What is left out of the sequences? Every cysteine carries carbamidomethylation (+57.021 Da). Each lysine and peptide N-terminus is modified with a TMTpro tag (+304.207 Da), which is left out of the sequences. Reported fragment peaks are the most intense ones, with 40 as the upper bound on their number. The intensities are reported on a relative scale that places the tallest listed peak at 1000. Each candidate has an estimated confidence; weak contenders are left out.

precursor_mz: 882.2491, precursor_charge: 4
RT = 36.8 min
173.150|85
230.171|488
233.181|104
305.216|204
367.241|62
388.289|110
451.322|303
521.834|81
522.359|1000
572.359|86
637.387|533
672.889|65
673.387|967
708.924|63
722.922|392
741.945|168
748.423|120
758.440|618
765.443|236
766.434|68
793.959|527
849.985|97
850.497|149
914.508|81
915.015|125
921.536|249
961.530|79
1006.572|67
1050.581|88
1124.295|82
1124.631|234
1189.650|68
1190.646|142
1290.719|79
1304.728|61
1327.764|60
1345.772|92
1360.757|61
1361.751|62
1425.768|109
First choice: GKFTTSDVAAIETDKEGVQNAK
Confidence in the match: fairly high, 90%
Close rivals: none found
Precursor error: -4.5 ppm; Explained intensity: 56%; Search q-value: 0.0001; From protein: Hexokinase-1 (Hk1, P17710); Species: Mus musculus; Observed mass: 3524.967 Da; Residues whose order the peaks leave open: G1-T4, S6-D7, T13-N20
Identified fragments:
173.150|85 <unassigned>
230.171|488 <unassigned>
233.181|104 <unassigned>
305.216|204 <whole tag>
367.241|62 <unassigned>
388.289|110 <unassigned>
451.322|303 <y1>
521.834|81 <b4++>
522.359|1000 <y2>
572.359|86 <b5++>
637.387|533 <unassigned>
672.889|65 <unassigned>
673.387|967 <b7++>
708.924|63 <unassigned>
722.922|392 <b8++>
741.945|168 <unassigned>
748.423|120 <unassigned>
758.440|618 <b9++>
765.443|236 <unassigned>
766.434|68 <unassigned>
793.959|527 <b10++>
849.985|97 <unassigned>
850.497|149 <b11++>
914.508|81 <unassigned>
915.015|125 <b12++>
921.536|249 <unassigned>
961.530|79 <unassigned>
1006.572|67 <unassigned>
1050.581|88 <unassigned>
1124.295|82 <unassigned>
1124.631|234 <unassigned>
1189.650|68 <unassigned>
1190.646|142 <unassigned>
1290.719|79 <unassigned>
1304.728|61 <unassigned>
1327.764|60 <b7-H2O>
1345.772|92 <b7>
1360.757|61 <unassigned>
1361.751|62 <unassigned>
1425.768|109 <unassigned>

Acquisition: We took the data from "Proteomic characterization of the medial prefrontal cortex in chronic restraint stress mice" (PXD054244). Origin (species): Mus musculus. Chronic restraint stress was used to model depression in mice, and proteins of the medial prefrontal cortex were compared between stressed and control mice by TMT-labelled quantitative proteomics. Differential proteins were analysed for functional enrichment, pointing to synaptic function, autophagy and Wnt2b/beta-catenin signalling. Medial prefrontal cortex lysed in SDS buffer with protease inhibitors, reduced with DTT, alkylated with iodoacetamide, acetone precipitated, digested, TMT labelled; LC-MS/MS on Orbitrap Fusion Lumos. Conditions of this sample: material: medial prefrontal cortex. The protease here was trypsin. Data acquired on Orbitrap Fusion Lumos.